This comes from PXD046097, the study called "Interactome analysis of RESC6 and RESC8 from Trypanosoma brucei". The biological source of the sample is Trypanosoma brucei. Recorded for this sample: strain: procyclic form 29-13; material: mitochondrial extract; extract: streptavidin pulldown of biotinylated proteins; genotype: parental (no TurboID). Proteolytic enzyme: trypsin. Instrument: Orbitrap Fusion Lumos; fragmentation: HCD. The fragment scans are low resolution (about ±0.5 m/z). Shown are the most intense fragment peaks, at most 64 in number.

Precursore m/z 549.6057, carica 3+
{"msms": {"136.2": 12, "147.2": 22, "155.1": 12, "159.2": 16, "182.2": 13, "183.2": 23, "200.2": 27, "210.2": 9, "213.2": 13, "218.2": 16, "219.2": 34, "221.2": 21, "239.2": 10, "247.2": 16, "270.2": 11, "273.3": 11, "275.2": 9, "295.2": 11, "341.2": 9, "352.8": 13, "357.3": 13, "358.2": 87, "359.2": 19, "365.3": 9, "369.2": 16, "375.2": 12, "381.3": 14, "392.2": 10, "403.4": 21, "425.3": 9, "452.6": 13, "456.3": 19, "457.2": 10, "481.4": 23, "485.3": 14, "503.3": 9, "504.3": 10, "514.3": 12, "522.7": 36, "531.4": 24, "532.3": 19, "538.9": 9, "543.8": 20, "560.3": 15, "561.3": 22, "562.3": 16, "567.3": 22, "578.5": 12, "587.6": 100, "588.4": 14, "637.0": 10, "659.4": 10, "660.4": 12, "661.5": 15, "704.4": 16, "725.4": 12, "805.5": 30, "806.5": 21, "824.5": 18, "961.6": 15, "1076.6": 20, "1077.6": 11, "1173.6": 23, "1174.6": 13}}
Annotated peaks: y1 at 147.2, y2 at 218.2, y3 at 381.3, y4 at 567.3, y5 at 704.4, y5^2+ at 352.8, y6 at 805.5, y6^2+ at 403.4, y8 at 961.6, y8^2+ at 481.4, y9 at 1076.6, y9^2+ at 538.9, y10 at 1173.6, y10^2+ at 587.6, y10^3+ at 392.2, y11^2+ at 637.0, y11^3+ at 425.3, b3 at 375.2, b2-H2O at 210.2, b3-NH3 at 358.2, b4-H2O at 456.3, b7-H2O at 725.4, b8-H2O at 824.5, a2 or y2-H2O at 200.2, precursor-H2O^3+ at 543.8, imm Y at 136.2, imm W at 159.2, b3-NH3 isotope at 359.2, y9 isotope at 1077.6, y10 isotope at 1174.6
Best match: QVM[Oxidation]VPN[Deamidated]GVTHWYAK
Conf.: 99%
Modified residues: oxidation on M3 and deamidation on N6 | Molecular formula: C75H111N19O21S | Calculated mass: 1645.7923 Da | Precursor error: +1.8 ppm | Share of listed intensity explained: 56% | Bond coverage: 10 of 13 | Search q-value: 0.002 | Protein match: Acetyl-CoA carboxylase, putative (Tb08.10K10.720, Q57YR7) | Taxon: Trypanosoma brucei